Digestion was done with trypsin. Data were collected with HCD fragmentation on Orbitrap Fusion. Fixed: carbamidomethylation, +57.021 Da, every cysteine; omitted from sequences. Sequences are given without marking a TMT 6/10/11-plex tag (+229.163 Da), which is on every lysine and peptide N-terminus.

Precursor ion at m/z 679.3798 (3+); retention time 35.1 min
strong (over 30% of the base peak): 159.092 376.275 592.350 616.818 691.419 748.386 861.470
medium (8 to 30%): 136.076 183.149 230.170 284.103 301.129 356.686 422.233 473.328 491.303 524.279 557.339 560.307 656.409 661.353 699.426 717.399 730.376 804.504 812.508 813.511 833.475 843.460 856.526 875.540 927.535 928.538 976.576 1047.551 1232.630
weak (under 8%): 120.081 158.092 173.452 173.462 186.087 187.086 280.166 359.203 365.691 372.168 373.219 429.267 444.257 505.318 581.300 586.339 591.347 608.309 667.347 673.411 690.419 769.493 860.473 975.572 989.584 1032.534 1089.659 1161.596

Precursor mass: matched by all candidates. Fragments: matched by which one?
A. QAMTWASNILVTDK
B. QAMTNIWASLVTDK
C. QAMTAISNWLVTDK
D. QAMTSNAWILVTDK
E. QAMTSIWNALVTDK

E, that is, QAMTSIWNALVTDK. The matched b and y ions number 9 for A, 9 for B, 9 for C, 10 for D and 15 for E.

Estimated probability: 99%
Fragment ions: 158.09 [int. NA-CO], 159.09 [W immonium], 186.09 [int. NA], 230.17 [tag ion], 301.13 [int. WN], 372.17 [int. WNA], 376.28 [y1], 429.27 [b2], 491.30 [y2], 560.31 [b3], 592.35 [y3], 661.35 [b4], 673.41 [y4-H2O], 691.42 [y4], 730.38 [b5-H2O], 748.39 [b5], 804.50 [y5], 833.48 [a6], 843.46 [b6-H2O], 861.47 [b6], 875.54 [y6], 989.58 [y7], 1047.55 [b7], 1161.60 [b8], 1232.63 [b9]